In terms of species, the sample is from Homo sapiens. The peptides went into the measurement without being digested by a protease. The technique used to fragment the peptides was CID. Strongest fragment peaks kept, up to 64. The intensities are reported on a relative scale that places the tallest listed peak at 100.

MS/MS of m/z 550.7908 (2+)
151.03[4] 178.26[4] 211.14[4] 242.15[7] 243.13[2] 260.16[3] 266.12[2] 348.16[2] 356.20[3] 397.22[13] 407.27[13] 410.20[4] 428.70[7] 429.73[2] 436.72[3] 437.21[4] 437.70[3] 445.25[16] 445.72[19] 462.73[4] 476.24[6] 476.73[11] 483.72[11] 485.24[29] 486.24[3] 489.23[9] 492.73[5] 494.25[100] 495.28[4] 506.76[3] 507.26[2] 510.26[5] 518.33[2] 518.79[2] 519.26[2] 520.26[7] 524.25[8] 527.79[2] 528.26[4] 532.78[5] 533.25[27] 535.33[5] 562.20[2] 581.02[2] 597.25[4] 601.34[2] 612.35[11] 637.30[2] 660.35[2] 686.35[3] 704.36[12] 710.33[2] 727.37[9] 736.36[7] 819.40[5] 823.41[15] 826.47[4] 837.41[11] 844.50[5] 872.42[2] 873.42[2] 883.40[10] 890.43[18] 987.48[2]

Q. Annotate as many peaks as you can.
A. 260.16 y2, 397.22 y3, 612.35 y5, 727.37 y6, 890.43 y7, 445.72 y7++, 987.48 y8, 494.25 y8++, 211.14 b2, 489.23 b4, 704.36 b6, 485.24 b8++, 242.15 y2-H2O, 243.13 y2-NH3, 872.42 y7-H2O, 436.72 y7-H2O++, 437.21 y7-NH3++, 356.20 b3-H2O, 686.35 b6-H2O, 823.41 b7-H2O, 476.24 b8-H2O++, 476.73 b8-NH3++, 266.12 internal HQ

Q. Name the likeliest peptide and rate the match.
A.
#1 LPYDSKHQI: 0.99

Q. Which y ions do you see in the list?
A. y2, y3, y5, y6, y7 and y8.

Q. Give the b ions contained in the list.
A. b2, b4, b6 and b8.

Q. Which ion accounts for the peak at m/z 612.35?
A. The ion y5 gives the peak at m/z 612.35; it corresponds to the last 5 residues (SKHQI), charge 1+.

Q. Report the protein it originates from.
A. Tyrosine-protein phosphatase non-receptor type 22 (PTPN22, Q9Y2R2), residues 501 to 509.